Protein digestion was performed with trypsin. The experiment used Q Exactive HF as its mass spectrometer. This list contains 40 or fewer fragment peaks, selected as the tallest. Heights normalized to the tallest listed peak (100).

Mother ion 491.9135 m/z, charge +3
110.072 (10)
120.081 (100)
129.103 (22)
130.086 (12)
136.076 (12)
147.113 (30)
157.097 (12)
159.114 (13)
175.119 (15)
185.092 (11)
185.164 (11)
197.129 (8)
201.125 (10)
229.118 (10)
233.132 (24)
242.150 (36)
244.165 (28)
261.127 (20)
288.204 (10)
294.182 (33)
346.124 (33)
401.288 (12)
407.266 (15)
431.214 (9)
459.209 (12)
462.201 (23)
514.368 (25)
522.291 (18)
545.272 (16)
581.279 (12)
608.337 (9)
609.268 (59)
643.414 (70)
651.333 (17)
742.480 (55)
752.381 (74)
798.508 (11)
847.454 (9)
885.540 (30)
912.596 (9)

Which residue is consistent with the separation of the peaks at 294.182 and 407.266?
The step is 113.084; leucine or isoleucine (L/I) has residue mass 113.084 and matches it.

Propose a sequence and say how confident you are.
M[Oxidation]LSNFLTEDLFK
Est. probability: 0.99

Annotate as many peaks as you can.
120.081 (immonium F); 129.103 (y1-H2O); 130.086 (y1-NH3); 147.113 (y1); 197.129 (b2-CH4SO); 201.125 (LS internal); 229.118 (DL internal); 233.132 (a2); 261.127 (b2); 294.182 (y2); 346.124 (TED internal); 407.266 (y3); 459.209 (LTED internal); 462.201 (b4); 522.291 (y4); 545.272 (b5-CH4SO); 609.268 (b5); 651.333 (y5); 752.381 (y6); 847.454 (y7-H2O)
Apparently also in the isolation window: AGLVELLLR, 2+, precursor 492.32. Ions: 175.119 (y1); 242.150 (b3); 288.204 (y2); 401.288 (y3); 514.368 (y4); 643.414 (y5); 742.480 (y6)